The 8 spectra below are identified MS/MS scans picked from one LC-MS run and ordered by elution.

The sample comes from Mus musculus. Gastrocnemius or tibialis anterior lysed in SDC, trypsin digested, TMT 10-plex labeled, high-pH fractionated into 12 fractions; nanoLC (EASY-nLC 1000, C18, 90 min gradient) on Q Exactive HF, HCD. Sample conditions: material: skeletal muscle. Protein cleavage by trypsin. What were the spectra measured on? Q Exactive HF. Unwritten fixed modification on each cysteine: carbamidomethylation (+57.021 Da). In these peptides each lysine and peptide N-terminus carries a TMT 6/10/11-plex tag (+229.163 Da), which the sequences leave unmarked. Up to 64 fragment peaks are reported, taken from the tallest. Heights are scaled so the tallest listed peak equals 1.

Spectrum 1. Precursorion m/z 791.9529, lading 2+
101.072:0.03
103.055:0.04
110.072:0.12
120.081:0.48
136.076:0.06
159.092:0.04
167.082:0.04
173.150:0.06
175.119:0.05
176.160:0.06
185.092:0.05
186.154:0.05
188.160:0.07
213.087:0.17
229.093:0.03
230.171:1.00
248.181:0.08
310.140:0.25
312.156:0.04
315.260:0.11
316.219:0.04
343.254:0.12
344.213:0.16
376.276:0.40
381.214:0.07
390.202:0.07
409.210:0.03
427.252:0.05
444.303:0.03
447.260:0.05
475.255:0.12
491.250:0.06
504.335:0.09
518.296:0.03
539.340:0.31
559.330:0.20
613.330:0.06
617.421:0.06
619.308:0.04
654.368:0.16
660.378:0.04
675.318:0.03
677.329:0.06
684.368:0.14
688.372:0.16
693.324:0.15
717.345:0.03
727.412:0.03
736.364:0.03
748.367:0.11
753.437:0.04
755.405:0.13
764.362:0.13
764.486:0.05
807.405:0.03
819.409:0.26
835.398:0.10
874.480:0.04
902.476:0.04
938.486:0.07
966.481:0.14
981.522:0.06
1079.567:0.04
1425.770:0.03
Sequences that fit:
  LTDEMFLQK (almost certain)
Formula: C66[13C]8H121N13[15N]2O20S
Precursor error: +4.4 ppm
Explained intensity: 47%
Backbone bonds with an ion: 8 of 8
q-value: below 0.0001
Protein's organism: Mus musculus
Explained peaks:
- immonium Q, 101.072
- immonium F, 120.081
- cleaved tag, 230.171
- a1, 315.260
- b1, 343.254
- y1, 376.276
- b2, 444.303
- y2, 504.335
- b3, 559.330
- y3, 617.421
- a4, 660.378
- b4, 688.372
- y4, 764.486
- b5, 819.409
- a6, 938.486
- b6, 966.481
- b7, 1079.567

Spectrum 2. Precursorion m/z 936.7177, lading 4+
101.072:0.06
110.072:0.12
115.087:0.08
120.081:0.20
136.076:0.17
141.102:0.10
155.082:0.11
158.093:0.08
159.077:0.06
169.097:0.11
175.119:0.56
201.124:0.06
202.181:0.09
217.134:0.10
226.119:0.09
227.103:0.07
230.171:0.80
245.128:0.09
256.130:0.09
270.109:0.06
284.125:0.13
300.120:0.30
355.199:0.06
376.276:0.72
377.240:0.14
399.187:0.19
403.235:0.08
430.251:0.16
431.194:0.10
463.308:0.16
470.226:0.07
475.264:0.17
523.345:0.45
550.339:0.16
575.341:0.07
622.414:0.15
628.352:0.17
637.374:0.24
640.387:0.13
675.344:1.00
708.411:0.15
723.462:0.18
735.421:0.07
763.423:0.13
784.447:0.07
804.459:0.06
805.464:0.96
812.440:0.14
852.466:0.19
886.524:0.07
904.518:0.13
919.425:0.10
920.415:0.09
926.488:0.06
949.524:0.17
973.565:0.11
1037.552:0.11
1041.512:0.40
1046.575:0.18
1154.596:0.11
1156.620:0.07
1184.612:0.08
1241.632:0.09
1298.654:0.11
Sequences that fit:
  FPTSTYDLSGPEGPGPFEASQSAESAVPASSSK (highly likely)
Formula: C159[13C]8H253N37[15N]2O58
Precursor error: +4.3 ppm
Explained intensity: 46%
Backbone bonds with an ion: 14 of 32
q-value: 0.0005
Protein's organism: Mus musculus
Explained peaks:
- immonium Q, 101.072
- immonium F, 120.081
- immonium Y, 136.076
- cleaved tag, 230.171
- internal PAS, 256.130
- internal GPE, 284.125
- internal LSGP, 355.199
- y1, 376.276
- b1, 377.240
- y6^2, 403.235
- internal GPFE, 431.194
- y2, 463.308
- y3, 550.339
- b3, 575.341
- y4, 637.374
- y5, 708.411
- a5, 735.421
- b5, 763.423
- y6, 805.464
- y7-H2O, 886.524
- b6, 926.488
- b7, 1041.512
- b8, 1154.596
- b9, 1241.632
- b10, 1298.654

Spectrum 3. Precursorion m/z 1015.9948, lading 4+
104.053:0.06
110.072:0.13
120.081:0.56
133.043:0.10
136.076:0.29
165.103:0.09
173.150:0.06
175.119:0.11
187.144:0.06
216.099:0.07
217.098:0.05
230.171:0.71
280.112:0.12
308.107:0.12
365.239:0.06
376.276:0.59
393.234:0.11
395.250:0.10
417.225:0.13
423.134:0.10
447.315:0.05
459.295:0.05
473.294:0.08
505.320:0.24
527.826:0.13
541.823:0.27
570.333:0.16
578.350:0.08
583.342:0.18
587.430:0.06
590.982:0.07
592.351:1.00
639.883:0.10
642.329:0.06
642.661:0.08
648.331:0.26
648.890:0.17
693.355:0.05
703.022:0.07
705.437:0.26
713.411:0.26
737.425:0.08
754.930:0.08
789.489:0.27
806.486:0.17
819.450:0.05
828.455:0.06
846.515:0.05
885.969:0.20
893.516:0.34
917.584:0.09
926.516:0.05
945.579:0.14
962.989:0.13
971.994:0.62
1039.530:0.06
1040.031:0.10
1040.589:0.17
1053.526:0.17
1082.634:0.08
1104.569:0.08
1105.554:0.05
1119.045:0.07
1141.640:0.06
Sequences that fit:
  KSDGVHTIETEDGDYMFCFDNTFSTISEK (almost certain)
Formula: C169[13C]12H273N38[15N]3O60S2
Precursor error: +4.3 ppm
Explained intensity: 83%
Backbone bonds with an ion: 20 of 28
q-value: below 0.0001
Protein's organism: Mus musculus
Explained peaks:
- immonium M, 104.053
- immonium H, 110.072
- immonium F, 120.081
- immonium C(cam), 133.043
- immonium Y, 136.076
- internal NT, 216.099
- cleaved tag, 230.171
- internal FC-CO, 280.112
- internal FC, 308.107
- y1, 376.276
- b3^2, 395.250
- internal CFD, 423.134
- b5^2, 473.294
- y2, 505.320
- b6^2, 541.823
- b7-H2O^2, 583.342
- b1, 587.430
- b12^3, 590.982
- y3, 592.351
- b8-H2O^2, 639.883
- b14^3, 648.331
- b8^2, 648.890
- y4, 705.437
- b9^2, 713.411
- b10-H2O^2, 754.930
- b3, 789.489
- y5, 806.486
- b11-H2O^2, 819.450
- b11^2, 828.455
- b4, 846.515
- b12^2, 885.969
- y6, 893.516
- a5, 917.584
- b5, 945.579
- b14-H2O^2, 962.989
- b14^2, 971.994
- y7, 1040.589
- b15^2, 1053.526
- b6, 1082.634
- b16^2, 1119.045
- y8, 1141.640

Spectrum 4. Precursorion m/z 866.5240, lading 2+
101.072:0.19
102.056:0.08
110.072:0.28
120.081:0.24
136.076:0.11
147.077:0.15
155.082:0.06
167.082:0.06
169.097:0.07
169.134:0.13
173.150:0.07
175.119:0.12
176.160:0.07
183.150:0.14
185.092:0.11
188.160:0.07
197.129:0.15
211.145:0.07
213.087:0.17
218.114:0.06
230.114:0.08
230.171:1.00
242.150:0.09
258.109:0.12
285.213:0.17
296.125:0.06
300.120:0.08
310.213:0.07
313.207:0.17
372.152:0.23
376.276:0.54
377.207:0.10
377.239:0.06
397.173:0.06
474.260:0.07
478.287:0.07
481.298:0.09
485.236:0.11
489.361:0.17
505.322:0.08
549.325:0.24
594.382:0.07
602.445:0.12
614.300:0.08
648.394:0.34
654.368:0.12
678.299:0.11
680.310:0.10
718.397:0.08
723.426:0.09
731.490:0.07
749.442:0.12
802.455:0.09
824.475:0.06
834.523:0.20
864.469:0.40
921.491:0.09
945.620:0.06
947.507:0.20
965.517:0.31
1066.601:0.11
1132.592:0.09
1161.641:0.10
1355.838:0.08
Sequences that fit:
  M[+15.9949]PALETLEILK (highly likely)
Formula: C73[13C]8H140N14[15N]2O22S
Precursor error: +4.4 ppm
Explained intensity: 32%
Backbone bonds with an ion: 8 of 10
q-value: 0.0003
Protein's organism: Mus musculus
Explained peaks:
- immonium E, 102.056
- cleaved tag, 230.171
- y1, 376.276
- b1, 377.207
- b2, 474.260
- b3-CH4SO, 481.298
- y2, 489.361
- y8^2, 594.382
- y3, 602.445
- b5-CH4SO, 723.426
- y4, 731.490
- b6-CH4SO, 824.475
- p-CH4SO^2, 834.523
- y6, 945.620
- b8-CH4SO, 1066.601
- y10, 1355.838

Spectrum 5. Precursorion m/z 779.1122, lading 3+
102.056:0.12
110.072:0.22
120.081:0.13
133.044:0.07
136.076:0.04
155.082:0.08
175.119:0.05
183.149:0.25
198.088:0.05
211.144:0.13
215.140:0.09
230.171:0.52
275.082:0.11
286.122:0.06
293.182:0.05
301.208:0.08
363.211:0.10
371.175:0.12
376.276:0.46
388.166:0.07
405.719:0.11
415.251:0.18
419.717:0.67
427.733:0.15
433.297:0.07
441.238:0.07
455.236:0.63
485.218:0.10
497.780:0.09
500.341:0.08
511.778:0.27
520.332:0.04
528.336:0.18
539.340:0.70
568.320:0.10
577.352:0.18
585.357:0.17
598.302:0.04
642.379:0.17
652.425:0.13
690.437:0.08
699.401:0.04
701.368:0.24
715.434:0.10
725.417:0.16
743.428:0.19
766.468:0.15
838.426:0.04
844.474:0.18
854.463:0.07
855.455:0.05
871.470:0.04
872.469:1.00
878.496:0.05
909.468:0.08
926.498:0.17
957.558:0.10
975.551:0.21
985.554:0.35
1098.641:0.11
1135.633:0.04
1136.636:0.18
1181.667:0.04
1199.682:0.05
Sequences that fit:
  ANLGGTEILTPLCNIYK (almost certain)
Formula: C99[13C]8H177N23[15N]2O30S
Precursor error: +5.3 ppm
Explained intensity: 72%
Backbone bonds with an ion: 15 of 16
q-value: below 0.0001
Protein's organism: Mus musculus
Explained peaks:
- immonium E, 102.056
- immonium C(cam), 133.044
- immonium Y, 136.076
- internal PL-CO, 183.149
- internal PL, 211.144
- internal LT, 215.140
- cleaved tag, 230.171
- internal CN, 275.082
- b1, 301.208
- internal PLC, 371.175
- y1, 376.276
- internal LCN, 388.166
- b2, 415.251
- y5-NH3^2, 455.236
- internal PLCN, 485.218
- a3, 500.341
- y6-NH3^2, 511.778
- b3, 528.336
- y2, 539.340
- b4, 585.357
- internal PLCNI, 598.302
- b5, 642.379
- y3, 652.425
- a6, 715.434
- b6-H2O, 725.417
- b6, 743.428
- y4, 766.468
- a7, 844.474
- b7-H2O, 854.463
- b7, 872.469
- y5-NH3, 909.468
- y5, 926.498
- a8, 957.558
- b8, 985.554
- b9, 1098.641
- y7, 1136.636
- b10-H2O, 1181.667
- b10, 1199.682

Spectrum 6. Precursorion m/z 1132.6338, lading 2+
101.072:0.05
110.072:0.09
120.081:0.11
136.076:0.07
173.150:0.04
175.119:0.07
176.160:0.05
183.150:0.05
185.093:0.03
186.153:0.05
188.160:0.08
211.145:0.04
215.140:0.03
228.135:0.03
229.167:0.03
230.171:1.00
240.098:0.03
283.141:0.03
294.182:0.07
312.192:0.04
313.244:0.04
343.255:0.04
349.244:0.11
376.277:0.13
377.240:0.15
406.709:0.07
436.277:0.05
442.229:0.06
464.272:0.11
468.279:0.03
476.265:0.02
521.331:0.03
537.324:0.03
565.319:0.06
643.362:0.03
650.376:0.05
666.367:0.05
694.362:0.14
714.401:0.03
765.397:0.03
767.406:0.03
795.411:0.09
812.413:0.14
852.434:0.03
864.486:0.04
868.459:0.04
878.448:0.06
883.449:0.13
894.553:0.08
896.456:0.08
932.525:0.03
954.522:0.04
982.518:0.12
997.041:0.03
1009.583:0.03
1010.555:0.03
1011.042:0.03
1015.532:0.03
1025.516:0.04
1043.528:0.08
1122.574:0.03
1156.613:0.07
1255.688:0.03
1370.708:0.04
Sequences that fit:
  FSTETTFLVDKYEIL (almost certain)
Formula: C101[13C]8H168N18[15N]2O31
Precursor error: +6.0 ppm
Explained intensity: 58%
Backbone bonds with an ion: 11 of 14
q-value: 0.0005
Protein's organism: Mus musculus
Explained peaks:
- immonium F, 120.081
- immonium Y, 136.076
- cleaved tag, 230.171
- a1, 349.244
- b1, 377.240
- a2, 436.277
- b2, 464.272
- a3, 537.324
- b3, 565.319
- internal KYE, 650.376
- a4, 666.367
- b4, 694.362
- internal DKYE, 765.397
- b5, 795.411
- b11^2, 864.486
- a6, 868.459
- b6-H2O, 878.448
- y5, 894.553
- b6, 896.456
- y6, 1009.583
- a7, 1015.532
- b7-H2O, 1025.516
- b7, 1043.528
- b8, 1156.613
- b9, 1255.688
- b10, 1370.708

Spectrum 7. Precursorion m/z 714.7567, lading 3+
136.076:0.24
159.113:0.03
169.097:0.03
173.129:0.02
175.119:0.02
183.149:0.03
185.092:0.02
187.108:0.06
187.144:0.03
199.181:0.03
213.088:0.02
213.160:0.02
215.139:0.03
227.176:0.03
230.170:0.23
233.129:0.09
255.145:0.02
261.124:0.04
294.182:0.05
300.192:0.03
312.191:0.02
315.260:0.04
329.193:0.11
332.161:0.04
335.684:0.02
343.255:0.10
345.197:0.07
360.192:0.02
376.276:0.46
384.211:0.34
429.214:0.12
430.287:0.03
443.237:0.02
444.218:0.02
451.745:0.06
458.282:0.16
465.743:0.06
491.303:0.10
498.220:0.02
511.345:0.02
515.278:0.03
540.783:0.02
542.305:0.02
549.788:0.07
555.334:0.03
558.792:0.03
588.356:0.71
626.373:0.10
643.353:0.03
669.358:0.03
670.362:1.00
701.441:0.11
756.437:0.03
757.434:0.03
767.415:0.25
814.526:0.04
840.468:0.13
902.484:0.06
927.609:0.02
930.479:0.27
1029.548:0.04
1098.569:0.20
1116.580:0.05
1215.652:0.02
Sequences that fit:
  DLPDPYVSVLLLPDK (almost certain)
Formula: C95[13C]8H166N18[15N]2O28
Precursor error: +4.3 ppm
Explained intensity: 73%
Backbone bonds with an ion: 14 of 14
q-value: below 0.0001
Protein's organism: Mus musculus
Explained peaks:
- immonium Y, 136.076
- internal VS-CO, 159.113
- internal VS-H2O, 169.097
- internal PD-CO, 185.092
- internal VS, 187.108
- internal LL-CO, 199.181
- internal PD, 213.088
- internal VL, 213.160
- internal LL, 227.176
- cleaved tag, 230.170
- internal PY-CO, 233.129
- internal PY, 261.124
- internal SVL, 300.192
- b1, 345.197
- internal PYV, 360.192
- y1, 376.276
- a2, 430.287
- b2, 458.282
- y2, 491.303
- b3, 555.334
- y3, 588.356
- b4, 670.362
- y4, 701.441
- b5, 767.415
- y5, 814.526
- a6, 902.484
- y6, 927.609
- b6, 930.479
- b7, 1029.548
- b8-H2O, 1098.569
- b8, 1116.580
- b9, 1215.652
Probably co-isolated: IPADVDPLTITSSLSSDGVLTVNGPR (4+), giving y1 175.119, y3 329.193, y4 443.237, b3 511.345, y5 542.305, b4 626.373, y6 643.353, y7 756.437, b6 840.468

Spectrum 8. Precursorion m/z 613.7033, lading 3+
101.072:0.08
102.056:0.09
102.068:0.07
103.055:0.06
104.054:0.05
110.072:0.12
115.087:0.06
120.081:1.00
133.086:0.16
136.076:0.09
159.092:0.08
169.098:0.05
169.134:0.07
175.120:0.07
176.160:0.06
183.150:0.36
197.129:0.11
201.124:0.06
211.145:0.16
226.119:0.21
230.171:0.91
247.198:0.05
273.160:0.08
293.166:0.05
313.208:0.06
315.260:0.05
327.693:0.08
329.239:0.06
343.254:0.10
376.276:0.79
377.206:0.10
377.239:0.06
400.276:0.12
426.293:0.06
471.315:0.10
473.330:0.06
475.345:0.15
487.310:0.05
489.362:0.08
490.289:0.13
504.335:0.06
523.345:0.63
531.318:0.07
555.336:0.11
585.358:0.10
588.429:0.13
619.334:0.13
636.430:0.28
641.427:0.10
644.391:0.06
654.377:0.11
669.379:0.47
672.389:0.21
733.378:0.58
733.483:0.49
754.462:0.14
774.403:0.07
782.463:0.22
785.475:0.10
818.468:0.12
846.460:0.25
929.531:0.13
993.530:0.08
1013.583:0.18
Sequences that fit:
  M[+15.9949]LENIFLPLFK (almost certain)
Formula: C83[13C]8H145N15[15N]2O20S
Precursor error: +5.4 ppm
Explained intensity: 65%
Backbone bonds with an ion: 10 of 10
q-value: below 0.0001
Protein's organism: Mus musculus
Explained peaks:
- immonium E, 102.056
- immonium M, 104.054
- immonium F, 120.081
- internal LP-CO, 183.150
- internal LP, 211.145
- cleaved tag, 230.171
- y1, 376.276
- b1, 377.206
- b2-CH4SO, 426.293
- b2, 490.289
- y2, 523.345
- b3-CH4SO, 555.336
- b3, 619.334
- y3, 636.430
- b4-CH4SO, 669.379
- b4, 733.378
- y4, 733.483
- b5-CH4SO, 782.463
- a5, 818.468
- b5, 846.460
- b6-CH4SO, 929.531
- b6, 993.530